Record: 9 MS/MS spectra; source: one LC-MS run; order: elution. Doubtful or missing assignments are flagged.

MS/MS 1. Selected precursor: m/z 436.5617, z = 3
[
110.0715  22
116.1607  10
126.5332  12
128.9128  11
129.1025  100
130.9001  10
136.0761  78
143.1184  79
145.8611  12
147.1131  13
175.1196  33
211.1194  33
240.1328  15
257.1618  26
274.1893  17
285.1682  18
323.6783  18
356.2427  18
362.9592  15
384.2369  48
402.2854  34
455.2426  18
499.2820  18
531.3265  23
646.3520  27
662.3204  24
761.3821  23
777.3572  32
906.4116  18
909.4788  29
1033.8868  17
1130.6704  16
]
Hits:
- [Carbamidomethyl]-ARVYDDEVRK, likely
Measured neutral mass: 1306.663 Da
Fragment annotation: 129.1025: y1-H2O, 136.0761: imm. Y, 147.1131: y1, 257.1618: y4-H2O 2+, 285.1682: b2, 323.6783: y5 2+, 356.2427: a3, 384.2369: b3, 402.2854: y3, 531.3265: y4, 646.3520: y5, 662.3204: b5, 761.3821: y6, 777.3572: b6, 906.4116: b7

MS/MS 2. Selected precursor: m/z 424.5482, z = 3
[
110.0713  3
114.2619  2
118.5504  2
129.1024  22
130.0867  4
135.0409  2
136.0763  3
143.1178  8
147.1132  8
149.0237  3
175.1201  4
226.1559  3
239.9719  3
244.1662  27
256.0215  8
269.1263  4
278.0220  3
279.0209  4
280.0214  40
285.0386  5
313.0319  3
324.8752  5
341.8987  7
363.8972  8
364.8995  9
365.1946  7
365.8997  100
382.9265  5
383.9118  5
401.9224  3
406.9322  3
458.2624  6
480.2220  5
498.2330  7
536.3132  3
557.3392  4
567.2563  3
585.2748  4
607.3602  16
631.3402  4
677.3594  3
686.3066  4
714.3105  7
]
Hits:
- ERPDSEVDVPK as its M+1 isotope, near certain
Mods: none; Chemical formula: C53H87N15O21; Calculated monoisotopic mass: 1269.6201 Da; Bond coverage: 5 of 10; Measured neutral mass: 1270.623 Da (M+1 peak); Residues whose order the peaks leave open: E1-D4, S5-E6, D8-V9
Fragment annotation: 129.1024: y1-H2O, 130.0867: y1-NH3, 147.1132: y1, 226.1559: y2-H2O, 244.1662: y2, 269.1263: b2-NH3, 365.1946: b3-H2O, 458.2624: y4, 480.2220: b4-H2O, 498.2330: b4, 567.2563: b5-H2O, 714.3105: b6

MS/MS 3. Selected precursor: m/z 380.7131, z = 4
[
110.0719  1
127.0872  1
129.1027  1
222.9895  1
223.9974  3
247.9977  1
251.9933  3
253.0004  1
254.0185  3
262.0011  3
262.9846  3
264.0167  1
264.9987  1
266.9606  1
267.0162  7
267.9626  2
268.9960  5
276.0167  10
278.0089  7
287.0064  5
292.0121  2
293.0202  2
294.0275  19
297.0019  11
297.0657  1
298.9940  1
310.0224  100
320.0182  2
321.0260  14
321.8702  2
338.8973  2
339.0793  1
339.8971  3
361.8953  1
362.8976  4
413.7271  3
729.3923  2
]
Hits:
- KAPEVPAPPKEAER as its M+1 isotope, toss-up
Measured neutral mass: 1518.823 Da (M+1 peak)
Fragment annotation: 413.7271: y7 2+, 729.3923: y6

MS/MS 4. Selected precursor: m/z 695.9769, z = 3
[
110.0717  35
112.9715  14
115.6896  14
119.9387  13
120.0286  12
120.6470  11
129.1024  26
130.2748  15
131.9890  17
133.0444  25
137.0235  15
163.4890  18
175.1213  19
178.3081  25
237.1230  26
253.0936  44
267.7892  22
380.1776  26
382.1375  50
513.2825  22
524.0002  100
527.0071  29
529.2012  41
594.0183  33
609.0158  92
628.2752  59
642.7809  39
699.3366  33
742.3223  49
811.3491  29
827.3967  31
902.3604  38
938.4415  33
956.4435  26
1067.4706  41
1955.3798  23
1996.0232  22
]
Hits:
- DHEFVNC[Carbamidomethyl]VQEGAGETHQK as its M+1 isotope, near certain
Mods: carbamidomethylation on C7; Chemical formula: C86H129N27O32S; Calculated monoisotopic mass: 2083.9018 Da; Bond coverage: 10 of 17; Measured neutral mass: 2084.909 Da (M+1 peak); Residues whose order the peaks leave open: D1-H2, V8-Q9, G11-A12, G13-E14, T15-K18
Fragment annotation: 110.0717: imm. H, 129.1024: y1-H2O, 133.0444: imm. C(cam), 253.0936: b2, 382.1375: b3, 513.2825: y4, 529.2012: b4, 628.2752: b5, 699.3366: y6, 742.3223: b6, 827.3967: y8, 902.3604: b7, 938.4415: y9-H2O, 956.4435: y9, 1067.4706: y10-NH3

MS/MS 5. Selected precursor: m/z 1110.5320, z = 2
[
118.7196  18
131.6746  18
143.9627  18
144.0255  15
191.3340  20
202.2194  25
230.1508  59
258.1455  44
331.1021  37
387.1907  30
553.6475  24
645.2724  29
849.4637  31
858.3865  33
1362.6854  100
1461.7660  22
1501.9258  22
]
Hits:
- [Carbamidomethyl]-SIEEENVPTTVDSGAADTTVK, long shot
Measured neutral mass: 2219.049 Da
Fragment annotation: 230.1508: a2, 258.1455: b2, 387.1907: b3, 645.2724: b5, 858.3865: b7, 1362.6854: y14, 1461.7660: y15

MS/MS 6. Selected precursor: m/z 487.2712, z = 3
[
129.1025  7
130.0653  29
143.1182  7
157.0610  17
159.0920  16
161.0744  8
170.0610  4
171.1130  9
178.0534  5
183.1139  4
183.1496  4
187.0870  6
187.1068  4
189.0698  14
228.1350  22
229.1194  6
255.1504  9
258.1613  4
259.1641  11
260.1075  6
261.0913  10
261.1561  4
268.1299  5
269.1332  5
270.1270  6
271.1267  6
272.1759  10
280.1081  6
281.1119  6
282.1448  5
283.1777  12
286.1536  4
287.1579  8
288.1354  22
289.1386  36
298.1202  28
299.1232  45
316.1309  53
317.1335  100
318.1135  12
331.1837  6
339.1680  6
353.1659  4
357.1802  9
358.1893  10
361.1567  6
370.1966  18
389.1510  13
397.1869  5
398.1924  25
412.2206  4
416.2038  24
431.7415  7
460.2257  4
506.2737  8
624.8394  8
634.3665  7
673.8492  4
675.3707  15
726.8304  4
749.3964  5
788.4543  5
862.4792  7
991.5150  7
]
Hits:
- LPSAVEIDKAYPR as its M+1 isotope, very likely
Mods: none; Chemical formula: C66H107N17O20; Calculated monoisotopic mass: 1457.7878 Da; Bond coverage: 7 of 12; Measured neutral mass: 1458.792 Da (M+1 peak); Residues whose order the peaks leave open: L1-P2, S3-V5, A10-Y11, P12-R13
Fragment annotation: 183.1496: a2, 272.1759: y2, 431.7415: y7 2+, 506.2737: y4, 624.8394: y11 2+, 634.3665: y5, 749.3964: y6, 862.4792: y7, 991.5150: y8

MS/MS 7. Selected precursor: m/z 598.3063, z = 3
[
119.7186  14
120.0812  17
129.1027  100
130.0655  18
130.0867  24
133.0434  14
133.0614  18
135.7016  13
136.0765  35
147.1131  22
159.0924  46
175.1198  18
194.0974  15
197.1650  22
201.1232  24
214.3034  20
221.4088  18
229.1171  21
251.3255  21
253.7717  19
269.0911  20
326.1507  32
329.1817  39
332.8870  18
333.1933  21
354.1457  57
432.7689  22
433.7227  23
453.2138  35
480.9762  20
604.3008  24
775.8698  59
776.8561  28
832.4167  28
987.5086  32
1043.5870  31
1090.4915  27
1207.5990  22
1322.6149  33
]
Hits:
- KLDIDGYASRPDQWK as its M+1 isotope, near certain
Mods: none; Chemical formula: C80H122N22O25; Calculated monoisotopic mass: 1790.8951 Da; Bond coverage: 7 of 14; Measured neutral mass: 1791.897 Da (M+1 peak); Residues whose order the peaks leave open: D3-I4, G6-Y7, A8-Q13
Fragment annotation: 129.1027: y1-H2O, 130.0867: y1-NH3, 136.0765: imm. Y, 147.1131: y1, 159.0924: imm. W, 333.1933: y2, 604.3008: y10 2+, 775.8698: y13 2+, 832.4167: y14 2+, 987.5086: y8, 1207.5990: y10, 1322.6149: y11

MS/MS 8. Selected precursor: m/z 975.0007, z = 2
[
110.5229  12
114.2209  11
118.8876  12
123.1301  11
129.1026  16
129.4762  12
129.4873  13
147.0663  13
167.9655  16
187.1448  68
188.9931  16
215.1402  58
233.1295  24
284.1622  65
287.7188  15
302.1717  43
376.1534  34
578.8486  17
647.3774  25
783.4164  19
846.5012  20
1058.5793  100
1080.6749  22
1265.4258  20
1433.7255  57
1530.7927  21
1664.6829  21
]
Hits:
- TLSVNPYDPDTVKELEK as its M+1 isotope, very likely
Mods: none; Chemical formula: C86H138N20O31; Calculated monoisotopic mass: 1946.9837 Da; Bond coverage: 5 of 16; Measured neutral mass: 1947.987 Da (M+1 peak); Residues whose order the peaks leave open: T1-L2, V4-N5, P6-D8, P9-D10, T11-K17
Fragment annotation: 129.1026: y1-H2O, 187.1448: a2, 215.1402: b2, 284.1622: b3-H2O, 302.1717: b3, 376.1534: internal-PYD, 846.5012: y7, 1058.5793: y9, 1433.7255: y12

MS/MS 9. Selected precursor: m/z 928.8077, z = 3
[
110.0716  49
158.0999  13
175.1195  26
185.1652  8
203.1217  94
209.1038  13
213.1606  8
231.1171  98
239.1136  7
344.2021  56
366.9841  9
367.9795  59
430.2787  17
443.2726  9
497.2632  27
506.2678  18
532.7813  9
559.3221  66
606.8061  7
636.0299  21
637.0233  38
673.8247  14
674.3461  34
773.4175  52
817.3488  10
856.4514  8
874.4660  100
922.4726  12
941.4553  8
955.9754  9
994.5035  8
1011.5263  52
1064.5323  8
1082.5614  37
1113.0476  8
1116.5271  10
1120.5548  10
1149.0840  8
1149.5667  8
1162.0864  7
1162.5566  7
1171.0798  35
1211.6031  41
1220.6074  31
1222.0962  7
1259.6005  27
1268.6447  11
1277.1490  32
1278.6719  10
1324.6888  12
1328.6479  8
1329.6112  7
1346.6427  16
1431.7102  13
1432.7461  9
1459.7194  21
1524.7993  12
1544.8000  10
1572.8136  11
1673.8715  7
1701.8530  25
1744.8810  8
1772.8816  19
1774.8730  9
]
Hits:
- MVLVTNTNRDDSLIEAHTVDEALAR as its M+1 isotope, near certain
Mods: none; Chemical formula: C116H195N35O42S; Calculated monoisotopic mass: 2782.3920 Da; Bond coverage: 17 of 24; Measured neutral mass: 2783.401 Da (M+1 peak); Residues whose order the peaks leave open: M1-V2, N6-N8, R9-D11, A22-A24
Fragment annotation: 110.0716: imm. H, 175.1195: y1, 185.1652: internal-VL-CO, 203.1217: a2, 209.1038: internal-AH, 213.1606: internal-VL, 231.1171: b2, 239.1136: internal-HT, 344.2021: b3, 430.2787: y4, 443.2726: b4, 497.2632: y9-H2O 2+, 506.2678: y9 2+, 532.7813: y10-H2O 2+, 559.3221: y5, 673.8247: b12 2+, 674.3461: y6, 773.4175: y7, 856.4514: y8-H2O, 874.4660: y8, 922.4726: p-H2O 3+, 955.9754: y17 2+, 994.5035: y9-NH3, 1011.5263: y9, 1082.5614: y10, 1113.0476: b20 2+, 1120.5548: y20 2+, 1162.0864: y21-H2O 2+, 1162.5566: y21-NH3 2+, 1171.0798: y21 2+, 1211.6031: y11, 1220.6074: y22 2+, 1259.6005: b11, 1268.6447: y23-NH3 2+, 1277.1490: y23 2+, 1324.6888: y12, 1328.6479: b12-H2O, 1329.6112: b12-NH3, 1346.6427: b12, 1459.7194: b13, 1524.7993: y14, 1572.8136: b14, 1701.8530: b15, 1772.8816: b16

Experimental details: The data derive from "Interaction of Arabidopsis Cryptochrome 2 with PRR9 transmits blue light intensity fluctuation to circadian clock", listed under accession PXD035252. The sample was prepared from Arabidopsis thaliana. The sample: genotype: PRR9:PRR9-GFP transgenic; material: seedlings; treatment: blue light 40 µmol m-2 s-1; time: 5 h blue light from ZT0 (ZT5); medium: MS medium with 3% sucrose; extract: GFP-Trap immunoprecipitation of PRR9-GFP, on-bead trypsin digest. Protein digestion was performed with trypsin. Fragmentation was carried out by HCD, with Orbitrap Fusion Lumos as the instrument.